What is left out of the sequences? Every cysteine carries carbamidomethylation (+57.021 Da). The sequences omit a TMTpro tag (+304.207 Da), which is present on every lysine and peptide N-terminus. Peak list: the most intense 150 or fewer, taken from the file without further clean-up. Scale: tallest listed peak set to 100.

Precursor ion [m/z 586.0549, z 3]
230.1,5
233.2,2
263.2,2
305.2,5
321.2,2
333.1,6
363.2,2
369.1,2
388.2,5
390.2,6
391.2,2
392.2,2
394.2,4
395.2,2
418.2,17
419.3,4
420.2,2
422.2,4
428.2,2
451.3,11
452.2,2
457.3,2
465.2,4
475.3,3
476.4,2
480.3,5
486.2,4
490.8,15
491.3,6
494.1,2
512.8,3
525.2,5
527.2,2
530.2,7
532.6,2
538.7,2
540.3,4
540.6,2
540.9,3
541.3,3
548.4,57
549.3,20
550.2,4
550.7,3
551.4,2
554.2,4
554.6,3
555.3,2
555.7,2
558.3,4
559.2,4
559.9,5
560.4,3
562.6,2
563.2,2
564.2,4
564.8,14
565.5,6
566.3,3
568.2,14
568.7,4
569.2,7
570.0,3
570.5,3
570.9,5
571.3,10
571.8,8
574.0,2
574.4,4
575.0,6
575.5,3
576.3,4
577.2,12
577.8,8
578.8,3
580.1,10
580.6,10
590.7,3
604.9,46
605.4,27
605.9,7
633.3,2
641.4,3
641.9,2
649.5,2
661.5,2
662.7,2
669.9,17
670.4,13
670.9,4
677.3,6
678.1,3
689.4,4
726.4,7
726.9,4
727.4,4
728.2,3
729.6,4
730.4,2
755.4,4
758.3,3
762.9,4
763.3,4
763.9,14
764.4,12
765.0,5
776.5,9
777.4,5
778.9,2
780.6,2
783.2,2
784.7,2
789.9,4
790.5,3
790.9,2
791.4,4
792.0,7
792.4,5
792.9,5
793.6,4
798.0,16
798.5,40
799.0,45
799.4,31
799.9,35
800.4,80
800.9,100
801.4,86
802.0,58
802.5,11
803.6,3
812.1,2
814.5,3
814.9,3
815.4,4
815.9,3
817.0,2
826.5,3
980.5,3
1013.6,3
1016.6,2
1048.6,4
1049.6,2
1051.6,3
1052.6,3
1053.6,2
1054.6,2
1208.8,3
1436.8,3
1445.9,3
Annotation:
y1 +K 451.3
y2 +P 548.4
y3++ +K 490.8
y7++ 669.9
b1 +L 418.2
b2 +G 475.3
b3 +T 576.3
b4 +T 677.3
b5 +V 776.5
b6 +K 1208.8
b6++ 604.9
a1 390.2
precursor-H2O+++ 580.1
b1 isotope 419.3
y1 isotope 452.2
y2 isotope 549.3
b4 isotope 678.1
b5 isotope 777.4
Suggested sequence: LGTTVKPK, probability 90%
Theoretical neutral mass: 1755.1440 Da | Precursor mass error: -0.6 ppm | Explained intensity: 19% | Backbone bonds with an ion: 7 of 7 | Organism: Homo sapiens | Residues whose order the peaks leave open: none

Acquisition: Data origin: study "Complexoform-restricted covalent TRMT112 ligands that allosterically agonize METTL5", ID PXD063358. Sample: Homo sapiens. Recorded for this sample: strain: Ramos; material: cells; extract: streptavidin enrichment of probe-labelled proteins (protein-directed ABPP); method: TMT multiplex, MS3, Orbitrap; multiplexed conditions: DMSO or competitors FWG-1A, FWG-1B, FWG-2A, FWG-2B (50 µM, 3 h) followed by alkyne probes FWG-3A, FWG-3B, FWG-4A, FWG-4B (10 µM, 1 h); fraction: 01. Digestion protease: trypsin. Method used for fragmentation: CID. Fragment tolerance: 0.5 m/z.